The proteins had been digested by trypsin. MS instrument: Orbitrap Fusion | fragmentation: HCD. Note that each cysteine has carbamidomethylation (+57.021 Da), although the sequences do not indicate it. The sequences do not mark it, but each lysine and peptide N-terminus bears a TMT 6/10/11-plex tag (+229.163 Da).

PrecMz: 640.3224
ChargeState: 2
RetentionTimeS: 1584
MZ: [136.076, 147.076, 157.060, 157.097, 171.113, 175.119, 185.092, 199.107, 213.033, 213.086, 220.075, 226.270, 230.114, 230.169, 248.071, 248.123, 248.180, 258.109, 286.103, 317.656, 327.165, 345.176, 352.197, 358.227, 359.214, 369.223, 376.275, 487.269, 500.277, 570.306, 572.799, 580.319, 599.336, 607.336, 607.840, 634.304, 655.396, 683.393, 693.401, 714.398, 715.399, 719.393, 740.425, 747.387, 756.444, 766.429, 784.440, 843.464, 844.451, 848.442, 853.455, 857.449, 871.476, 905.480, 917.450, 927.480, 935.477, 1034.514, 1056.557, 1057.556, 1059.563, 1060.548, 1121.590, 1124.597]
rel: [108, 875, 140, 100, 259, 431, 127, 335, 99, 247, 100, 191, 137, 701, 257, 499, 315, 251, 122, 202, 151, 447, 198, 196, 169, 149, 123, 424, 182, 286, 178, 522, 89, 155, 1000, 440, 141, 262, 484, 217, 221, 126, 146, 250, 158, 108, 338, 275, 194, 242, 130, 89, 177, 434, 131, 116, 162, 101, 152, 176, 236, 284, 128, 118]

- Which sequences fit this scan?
  EQM(ox)LTSPTQ (prob. 0.99)

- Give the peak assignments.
  147.076: y1, 230.114: y2-H2O, 230.169: whole tag, 248.123: y2, 327.165: y3-H2O, 345.176: y3, 359.214: b1, 487.269: b2, 570.306: b3-CH4SO, 634.304: b3, 683.393: b4-CH4SO, 719.393: a4, 747.387: b4, 784.440: b5-CH4SO, 848.442: b5, 871.476: b6-CH4SO, 917.450: b6-H2O, 935.477: b6

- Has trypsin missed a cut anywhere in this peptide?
  There are none.

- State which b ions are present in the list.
  b1, b2, b3, b4, b5 and b6.